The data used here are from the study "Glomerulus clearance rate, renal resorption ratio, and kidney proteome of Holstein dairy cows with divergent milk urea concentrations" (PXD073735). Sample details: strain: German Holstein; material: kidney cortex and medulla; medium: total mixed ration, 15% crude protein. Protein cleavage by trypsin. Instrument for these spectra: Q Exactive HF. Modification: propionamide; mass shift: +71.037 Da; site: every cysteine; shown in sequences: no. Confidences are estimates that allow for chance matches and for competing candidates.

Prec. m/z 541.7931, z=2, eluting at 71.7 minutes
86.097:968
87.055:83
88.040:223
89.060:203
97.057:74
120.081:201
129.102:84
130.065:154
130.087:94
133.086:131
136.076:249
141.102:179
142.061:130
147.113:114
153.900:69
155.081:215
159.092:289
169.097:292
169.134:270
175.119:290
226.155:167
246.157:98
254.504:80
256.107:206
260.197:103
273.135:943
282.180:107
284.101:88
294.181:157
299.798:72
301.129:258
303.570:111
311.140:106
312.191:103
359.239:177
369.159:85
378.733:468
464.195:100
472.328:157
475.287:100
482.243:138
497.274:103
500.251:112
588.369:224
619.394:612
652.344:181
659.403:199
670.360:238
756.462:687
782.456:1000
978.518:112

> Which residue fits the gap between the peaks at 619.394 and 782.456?
That is a gap of 163.062, so it matches tyrosine (Y) (residue mass 163.063).

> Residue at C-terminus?
R, that is, arginine.

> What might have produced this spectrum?
NWYFLLAR
Confidence: confident, 99%
Competing matches: none

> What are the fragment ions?
* 86.097 = L/I immonium
* 87.055 = a1
* 120.081 = F immonium
* 136.076 = Y immonium
* 159.092 = W immonium
* 175.119 = y1
* 246.157 = y2
* 273.135 = a2
* 284.101 = b2-NH3
* 301.129 = b2
* 311.140 = internal-YF
* 359.239 = y3
* 464.195 = b3
* 472.328 = y4
* 619.394 = y5
* 782.456 = y6

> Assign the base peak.
The peak at m/z 782.456 is assigned to y6, which represents the last 6 residues (YFLLAR), charge 1+.